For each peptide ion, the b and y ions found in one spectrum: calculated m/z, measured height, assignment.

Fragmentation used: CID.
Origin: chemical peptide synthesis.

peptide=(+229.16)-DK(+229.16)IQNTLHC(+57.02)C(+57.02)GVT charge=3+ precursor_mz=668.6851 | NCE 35
345.197 1 b(1)
472.302 3 b(4)²⁺
529.324 5 b(5)²⁺
579.848 7 b(6)²⁺
596.217 100 y(5)
636.390 16 b(7)²⁺
704.919 21 b(8)²⁺
733.276 4 y(6)
784.935 7 b(9)²⁺
830.429 1 y(12)²⁺
893.461 3 b(11)²⁺
943.598 5 b(4)
1271.772 1 b(7)

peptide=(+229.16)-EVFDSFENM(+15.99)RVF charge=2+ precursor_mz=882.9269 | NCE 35
359.213 8 b(1)
458.281 8 b(2)
682.334 8 y(5)
720.377 100 b(4)
750.853 25 b(10)²⁺
800.387 42 b(11)²⁺
1045.477 58 y(8)
1083.520 25 b(7)

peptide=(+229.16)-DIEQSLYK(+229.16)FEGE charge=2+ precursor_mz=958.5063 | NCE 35
345.197 16 b(1)
458.281 8 b(2)
587.324 23 b(3)
715.382 16 b(4)
718.414 61 b(8)²⁺
791.948 40 b(9)²⁺
802.414 13 b(5)
838.451 21 y(5)
856.469 100 b(10)²⁺
884.980 17 b(11)²⁺
915.498 16 b(6)
1001.514 23 y(6)
1078.562 15 b(7)
1114.598 13 y(7)
1201.630 20 y(8)
1329.689 15 y(9)
1435.820 2 b(8)
1458.731 14 y(10)
1571.815 9 y(11)

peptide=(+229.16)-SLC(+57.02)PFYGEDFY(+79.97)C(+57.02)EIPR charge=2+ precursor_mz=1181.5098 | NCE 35
385.256 7 y(3)
430.286 20 b(2)
514.298 4 y(4)
590.317 60 b(3)
654.752 1 y(9)²⁺
674.329 11 y(5)
683.263 4 y(10)²⁺
687.370 4 b(4)
764.794 3 y(11)²⁺
834.438 38 b(5)
838.329 2 y(12)²⁺
886.855 7 y(13)²⁺
917.359 10 y(6)
966.870 8 y(14)²⁺
997.501 49 b(6)
1023.412 3 y(15)²⁺
1054.523 17 b(7)
1064.427 100 y(7)
1183.566 4 b(8)
1298.592 78 b(9)
1308.497 5 y(9)
1365.518 60 y(10)
1445.661 11 b(10)
1528.581 31 y(11)
1675.650 18 y(12)
1688.691 9 b(11)
1772.703 73 y(13)
1848.721 4 b(12)
1932.733 6 y(14)
1977.764 12 b(13)

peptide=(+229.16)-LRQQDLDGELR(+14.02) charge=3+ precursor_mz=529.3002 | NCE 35
189.135 7 y(1)
250.181 2 b(2)²⁺
302.219 62 y(2)
314.211 2 b(3)²⁺
343.254 6 b(1)
378.240 5 b(4)²⁺
431.261 1 y(3)
435.753 60 b(5)²⁺
480.243 1 y(8)²⁺
488.283 51 y(4)
492.295 10 b(6)²⁺
499.355 4 b(2)
549.809 100 b(7)²⁺
578.320 7 b(8)²⁺
603.310 17 y(5)
622.323 2 y(10)²⁺
627.414 2 b(3)
642.841 69 b(9)²⁺
699.383 14 b(10)²⁺
716.394 30 y(6)
831.421 2 y(7)
870.500 2 b(5)
983.584 1 b(6)

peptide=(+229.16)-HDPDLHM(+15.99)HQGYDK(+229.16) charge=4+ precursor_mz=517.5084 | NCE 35
347.672 2 b(4)²⁺
376.276 5 y(1)
404.214 1 b(5)²⁺
420.227 2 y(5)²⁺
420.871 4 y(8)³⁺
452.882 6 b(9)³⁺
458.566 32 y(9)³⁺
471.889 4 b(10)³⁺
472.743 2 b(6)²⁺
482.256 47 b(2)
488.756 1 y(6)²⁺
491.303 9 y(2)
496.908 14 y(10)³⁺
526.244 1 b(11)³⁺
529.259 100 y(11)³⁺
546.261 1 b(7)²⁺
562.274 4 y(7)²⁺
564.586 2 b(12)³⁺
614.790 7 b(8)²⁺
630.803 4 y(8)²⁺
654.366 3 y(3)
687.345 3 y(9)²⁺
694.336 10 b(4)
707.330 1 b(10)²⁺
711.387 6 y(4)
744.859 1 y(10)²⁺

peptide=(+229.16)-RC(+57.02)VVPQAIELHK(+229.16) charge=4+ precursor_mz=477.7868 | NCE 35
257.171 47 y(2)²⁺
273.655 2 b(2)²⁺
313.713 43 y(3)²⁺
323.189 3 b(3)²⁺
372.723 9 b(4)²⁺
376.276 50 y(1)
378.234 4 y(4)²⁺
386.271 1 b(1)
388.903 5 y(8)³⁺
434.776 1 y(5)²⁺
470.295 1 y(6)²⁺
485.279 14 b(6)²⁺
511.624 15 b(11)³⁺
513.335 34 y(2)
520.797 36 b(7)²⁺
577.339 32 b(8)²⁺
582.851 18 y(8)²⁺
626.419 7 y(3)
632.385 1 y(9)²⁺
641.861 100 b(9)²⁺
698.403 54 b(10)²⁺
744.439 4 b(4)
755.461 4 y(4)

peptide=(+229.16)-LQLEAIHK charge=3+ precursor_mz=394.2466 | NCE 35
147.113 6 y(1)
199.132 2 y(3)²⁺
234.650 20 y(4)²⁺
284.172 8 y(2)
299.171 7 y(5)²⁺
343.254 13 b(1)
355.713 14 y(6)²⁺
397.256 1 y(3)
419.743 1 y(7)²⁺
468.293 90 y(4)
471.313 100 b(2)
517.813 17 b(7)²⁺
584.397 52 b(3)
597.336 43 y(5)
710.420 13 y(6)
713.440 10 b(4)
784.477 3 b(5)
897.561 7 b(6)

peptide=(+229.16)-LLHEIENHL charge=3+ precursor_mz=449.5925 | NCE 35
132.102 2 y(1)
256.627 1 y(4)²⁺
269.161 5 y(2)
297.202 68 b(3)²⁺
313.169 1 y(5)²⁺
343.254 6 b(1)
361.724 100 b(4)²⁺
377.690 1 y(6)²⁺
383.204 12 y(3)
418.266 20 b(5)²⁺
456.338 41 b(2)
482.787 19 b(6)²⁺
512.246 19 y(4)
539.808 43 b(7)²⁺
593.397 27 b(3)
608.338 55 b(8)²⁺
625.330 38 y(5)
722.440 4 b(4)
754.373 22 y(6)
1078.609 2 b(7)

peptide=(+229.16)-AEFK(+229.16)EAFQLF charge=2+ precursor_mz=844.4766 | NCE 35
301.207 2 b(1)
430.250 5 b(2)
532.313 15 b(5)²⁺
554.297 3 y(4)
567.832 13 b(6)²⁺
577.318 2 b(3)
641.366 22 b(7)²⁺
705.395 100 b(8)²⁺
761.937 45 b(9)²⁺
934.576 2 b(4)
1063.619 3 b(5)
1111.635 3 y(7)
1134.656 5 b(6)
1258.703 4 y(8)
1281.724 5 b(7)
1387.746 2 y(9)

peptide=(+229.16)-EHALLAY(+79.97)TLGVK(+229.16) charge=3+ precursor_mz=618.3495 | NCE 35
284.158 1 b(3)²⁺
340.700 3 b(4)²⁺
359.213 2 b(1)
376.276 49 y(1)
397.242 5 b(5)²⁺
432.761 5 b(6)²⁺
475.344 24 y(2)
495.267 1 y(6)²⁺
496.272 2 b(2)
530.786 3 y(7)²⁺
532.366 100 y(3)
554.276 37 b(7)²⁺
567.309 3 b(3)
587.328 8 y(8)²⁺
604.799 50 b(8)²⁺
643.870 1 y(9)²⁺
645.450 13 y(4)
661.341 27 b(9)²⁺
680.393 8 b(4)
689.852 83 b(10)²⁺
739.386 31 b(11)²⁺
746.497 9 y(5)
747.918 5 y(11)²⁺
793.477 8 b(5)
864.514 4 b(6)
989.527 3 y(6)
1060.564 2 y(7)

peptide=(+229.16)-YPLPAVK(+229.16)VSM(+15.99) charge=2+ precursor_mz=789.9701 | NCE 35
393.234 73 b(1)
488.789 10 y(7)²⁺
490.286 5 b(2)
593.857 6 y(9)²⁺
603.370 33 b(3)
614.397 26 b(7)²⁺
663.931 41 b(8)²⁺
707.447 36 b(9)²⁺
709.412 7 y(4)
771.460 5 b(5)
808.480 3 y(5)
870.529 7 b(6)
879.517 1 y(6)
976.570 32 y(7)
1089.654 2 y(8)
1186.707 100 y(9)